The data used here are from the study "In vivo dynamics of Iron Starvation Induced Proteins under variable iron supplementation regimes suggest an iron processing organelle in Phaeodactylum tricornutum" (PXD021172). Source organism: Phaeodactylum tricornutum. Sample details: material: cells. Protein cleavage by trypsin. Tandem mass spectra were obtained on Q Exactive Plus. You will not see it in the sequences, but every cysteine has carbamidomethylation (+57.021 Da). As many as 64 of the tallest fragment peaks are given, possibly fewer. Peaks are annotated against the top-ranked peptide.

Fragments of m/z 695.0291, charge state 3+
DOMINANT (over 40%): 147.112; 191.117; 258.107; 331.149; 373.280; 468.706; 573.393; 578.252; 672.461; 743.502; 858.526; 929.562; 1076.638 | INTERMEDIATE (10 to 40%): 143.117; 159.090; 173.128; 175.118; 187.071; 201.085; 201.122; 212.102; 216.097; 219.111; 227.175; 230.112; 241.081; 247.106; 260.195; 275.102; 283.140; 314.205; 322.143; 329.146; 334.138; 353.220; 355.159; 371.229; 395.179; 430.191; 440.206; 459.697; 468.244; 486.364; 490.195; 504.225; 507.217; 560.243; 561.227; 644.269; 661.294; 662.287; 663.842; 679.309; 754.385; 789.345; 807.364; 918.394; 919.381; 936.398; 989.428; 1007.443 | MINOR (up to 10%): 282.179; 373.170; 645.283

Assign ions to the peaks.
147.112 → y1 +K
260.195 → y2 +L
373.280 → y3 +L
486.364 → y4 +I
573.393 → y5 +S
672.461 → y6 +V
743.502 → y7 +A
858.526 → y8 +D
929.562 → y9 +A
1076.638 → y10 +F
507.217 → b4
578.252 → b5 +A
679.309 → b6 +T
807.364 → b7 +Q
936.398 → b8 +E
1007.443 → b9 +A
275.102 → b2-17
490.195 → b4-17
560.243 → b5-18
561.227 → b5-17
661.294 → b6-18
789.345 → b7-18
918.394 → b8-18
919.381 → b8-17
989.428 → b9-18
173.128 → SI-28 internal
187.071 → AD internal
191.117 → AF-28 internal
201.085 → EA internal
201.122 → SI internal
212.102 → TQ-18 internal
216.097 → SQ internal
219.111 → AF internal
227.175 → IL internal
230.112 → TQ internal
258.107 → QE internal
314.205 → SIL internal
329.146 → QEA internal
334.138 → FAD internal
371.229 → AVSI internal
373.170 → DAVS internal
430.191 → ATQE internal

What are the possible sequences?
QYSQATQEAFADAVSILLK, 0.99

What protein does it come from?
ABC transmembrane type-1 domain-containing protein (PTTT1_LOCUS41028, A0A8J9TUR2), residues 252 to 270.

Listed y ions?
y1, y2, y3, y4, y5, y6, y7, y8, y9 and y10.

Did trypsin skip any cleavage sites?
There are none.

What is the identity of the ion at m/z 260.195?
The signal at m/z 260.195 is annotated y2: the last 2 residues (LK), charge 1+.